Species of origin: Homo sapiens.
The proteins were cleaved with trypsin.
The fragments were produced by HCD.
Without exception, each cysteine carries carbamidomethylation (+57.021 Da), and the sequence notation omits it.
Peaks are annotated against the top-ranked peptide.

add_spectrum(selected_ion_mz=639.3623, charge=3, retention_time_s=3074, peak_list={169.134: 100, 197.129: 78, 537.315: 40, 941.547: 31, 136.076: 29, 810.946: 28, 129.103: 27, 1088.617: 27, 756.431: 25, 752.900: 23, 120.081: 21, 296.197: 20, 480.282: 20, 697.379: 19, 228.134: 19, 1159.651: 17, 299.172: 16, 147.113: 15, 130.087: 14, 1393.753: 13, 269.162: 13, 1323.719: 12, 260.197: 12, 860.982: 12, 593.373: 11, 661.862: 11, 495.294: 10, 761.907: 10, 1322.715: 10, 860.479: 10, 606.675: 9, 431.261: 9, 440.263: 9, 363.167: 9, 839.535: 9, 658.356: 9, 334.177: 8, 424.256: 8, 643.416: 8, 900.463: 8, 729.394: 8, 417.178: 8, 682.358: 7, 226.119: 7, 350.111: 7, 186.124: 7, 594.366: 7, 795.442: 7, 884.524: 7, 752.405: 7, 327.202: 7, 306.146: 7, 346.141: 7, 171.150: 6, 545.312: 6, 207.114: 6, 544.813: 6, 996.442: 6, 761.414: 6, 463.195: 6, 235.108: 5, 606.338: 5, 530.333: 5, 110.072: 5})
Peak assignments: [(147.113, "y1 +K"), (260.197, "y2 +L"), (480.282, "y4 +GY"), (593.373, "y5 +L"), (756.431, "y6 +Y"), (884.524, "y7 +K"), (941.547, "y8 +G"), (1088.617, "y9 +F"), (544.813, "y9^2+"), (1159.651, "y10 +A"), (1322.715, "y11 +Y"), (661.862, "y11^2+"), (1393.753, "y12 +A"), (697.379, "y12^2+"), (761.414, "y13^2+ +Q"), (810.946, "y14^2+ +V"), (860.479, "y15^2+ +V"), (606.338, "y16^3+ +P"), (197.129, "b2 +VP"), (296.197, "b3 +V"), (594.366, "b6 +VQA"), (1323.719, "b12"), (129.103, "y1-H2O"), (130.087, "y1-NH3"), (752.900, "y13-NH3^2+"), (169.134, "a2"), (186.124, "GK internal"), (207.114, "AY-CO internal"), (228.134, "VQ internal"), (235.108, "AY internal"), (299.172, "VQA internal"), (306.146, "AYA internal"), (327.202, "VVQ internal"), (334.177, "YLG internal"), (363.167, "QAY internal"), (424.256, "PVVQ internal"), (495.294, "PVVQA internal"), (658.356, "PVVQAY internal"), (120.081, "F immonium"), (136.076, "Y immonium"), (545.312, "y9^2+ M+1"), (606.675, "y16^3+ M+1"), (860.982, "y15^2+ M+1")]
Top candidate: VPVVQAYAFGKYLGYLK, probability 99%
Modifications: none
Calculated monoisotopic mass: 1915.0608 Da
Intensity explained: 80%
Bonds covered: 15 of 16
Source protein: 5'-nucleotidase (NT5E, P21589)
Residues: 275-291